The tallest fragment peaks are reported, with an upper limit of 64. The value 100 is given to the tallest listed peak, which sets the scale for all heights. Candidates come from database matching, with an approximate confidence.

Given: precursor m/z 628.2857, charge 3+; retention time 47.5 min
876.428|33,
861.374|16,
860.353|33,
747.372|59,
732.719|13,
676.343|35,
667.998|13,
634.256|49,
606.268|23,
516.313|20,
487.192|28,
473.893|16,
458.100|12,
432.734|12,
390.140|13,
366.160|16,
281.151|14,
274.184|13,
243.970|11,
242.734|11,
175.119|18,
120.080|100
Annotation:
* 175.119 = y1 +R
* 274.184 = y2 +V
* 516.313 = y4 +EL
* 676.343 = y5 +C[+57.0215]
* 747.372 = y6 +A
* 876.428 = y7 +E
* 487.192 = b4
* 634.256 = b5 +F
* 366.160 = b6^2 +P
* 860.353 = b7 +E
* 606.268 = a5
* 120.080 = immonium F
Top hit: YHDAFPEFEAC[+57.0215]ELVR (99%)
Monoisotopic mass: 1881.8356 Da; Error: -0.2 ppm; Matched intensity: 77%; Protein match: Mediator of RNA polymerase II transcription subunit 23 (sur-2, Q10669); Location: 978-992; Organism: Caenorhabditis elegans; Precursor neutral mass: 1881.835 Da

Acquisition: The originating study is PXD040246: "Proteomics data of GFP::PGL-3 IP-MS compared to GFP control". Organism: Caenorhabditis elegans. The sample was digested using trypsin. Spectra were acquired by HCD fragmentation; the instrument was Orbitrap Exploris 480.